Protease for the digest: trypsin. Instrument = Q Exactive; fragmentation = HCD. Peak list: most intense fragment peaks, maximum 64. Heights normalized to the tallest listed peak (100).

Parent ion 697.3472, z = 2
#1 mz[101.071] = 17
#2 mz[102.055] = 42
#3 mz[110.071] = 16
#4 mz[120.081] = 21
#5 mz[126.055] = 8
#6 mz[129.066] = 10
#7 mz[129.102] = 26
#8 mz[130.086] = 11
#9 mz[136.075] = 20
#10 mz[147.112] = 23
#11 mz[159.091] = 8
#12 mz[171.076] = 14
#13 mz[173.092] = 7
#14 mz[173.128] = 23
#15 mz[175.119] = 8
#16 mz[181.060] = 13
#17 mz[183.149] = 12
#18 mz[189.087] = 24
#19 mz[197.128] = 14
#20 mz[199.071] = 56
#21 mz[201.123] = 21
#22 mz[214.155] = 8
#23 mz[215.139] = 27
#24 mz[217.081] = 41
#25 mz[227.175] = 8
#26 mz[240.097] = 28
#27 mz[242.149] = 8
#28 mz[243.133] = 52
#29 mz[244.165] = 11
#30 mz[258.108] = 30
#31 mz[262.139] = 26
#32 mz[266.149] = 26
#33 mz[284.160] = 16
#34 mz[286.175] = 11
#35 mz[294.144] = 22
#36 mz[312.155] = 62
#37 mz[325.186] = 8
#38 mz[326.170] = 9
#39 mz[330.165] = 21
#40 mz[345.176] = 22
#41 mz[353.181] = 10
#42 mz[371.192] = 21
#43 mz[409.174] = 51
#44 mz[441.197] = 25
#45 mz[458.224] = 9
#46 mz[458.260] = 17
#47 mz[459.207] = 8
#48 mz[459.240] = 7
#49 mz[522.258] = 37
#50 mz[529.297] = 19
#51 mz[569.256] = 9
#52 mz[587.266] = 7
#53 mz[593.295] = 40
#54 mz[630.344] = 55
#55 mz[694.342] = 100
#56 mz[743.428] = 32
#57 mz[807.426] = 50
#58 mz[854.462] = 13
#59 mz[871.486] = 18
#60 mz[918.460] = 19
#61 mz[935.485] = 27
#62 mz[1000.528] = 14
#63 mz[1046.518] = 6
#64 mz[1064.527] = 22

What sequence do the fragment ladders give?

The precursor m/z of 697.3472 at charge 2+ translates to a neutral mass of 1392.680 Da.

y ladder as read from the C-terminus, with water plus a proton (19.018) as the base:
y1 147.112: +128.094 = K
y2 262.139: +115.027 = D
y3 409.174: +147.035 = M(+15.99)
y4 522.258: +113.084 = L/I
y5 593.295: +71.037 = A
y6 694.342: +101.047 = T
y7 807.426: +113.084 = L/I
y8 935.485: +128.059 = Q
y9 1064.527: +129.042 = E
The last y ion falls 329.16 short of MH+, which corresponds to a gap that this step does not resolve

b ladder (N-terminus first), start = proton (1.007):
b2 217.081: +216.074 = a gap consistent with D + T, or E + S
b3 330.165: +113.084 = L/I
b4 459.207: +129.042 = E
b5 587.266: +128.059 = Q

That gives {216.074}LEQLTALM[+15.9949]DK; these steps do not settle the rest. I and L are not distinguished.

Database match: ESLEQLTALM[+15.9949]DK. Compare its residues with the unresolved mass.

216.074 = ES (calculated 216.075)
The peptide's calculated mass is 1392.681 Da.

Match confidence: confident, 99%
Peak labels: imm Q = 101.07 | a1+ = 102.06 | y1-H2O+ = 129.10 | y1-NH3+ = 130.09 | y1+ = 147.11 | int TA = 173.09 | int SL-CO = 173.13 | a2+ = 189.09 | int LT-H2O = 197.13 | b2-H2O+ = 199.07 | int SL = 201.12 | int QL-CO = 214.16 | int LT = 215.14 | b2+ = 217.08 | int EQ-H2O = 240.10 | int QL = 242.15 | int LE = 243.13 | int EQ = 258.11 | y2+ = 262.14 | int LTA = 286.18 | b3-H2O+ = 312.16 | b3+ = 330.17 | y3-CH4SO+ = 345.18 | int LEQ-H2O = 353.18 | int LEQ = 371.19 | y3+ = 409.17 | b4-H2O+ = 441.20 | int SLEQ = 458.22 | y4-CH4SO+ = 458.26 | b4+ = 459.21 | y8-H2O++ = 459.24 | y4+ = 522.26 | y5-CH4SO+ = 529.30 | b5-H2O+ = 569.26 | b5+ = 587.27 | y5+ = 593.30 | y6-CH4SO+ = 630.34 | y6+ = 694.34 | y7-CH4SO+ = 743.43 | y7+ = 807.43 | y8-CH4SO+ = 871.49 | y8-NH3+ = 918.46 | y8+ = 935.49 | y9-CH4SO+ = 1000.53 | y9-H2O+ = 1046.52 | y9+ = 1064.53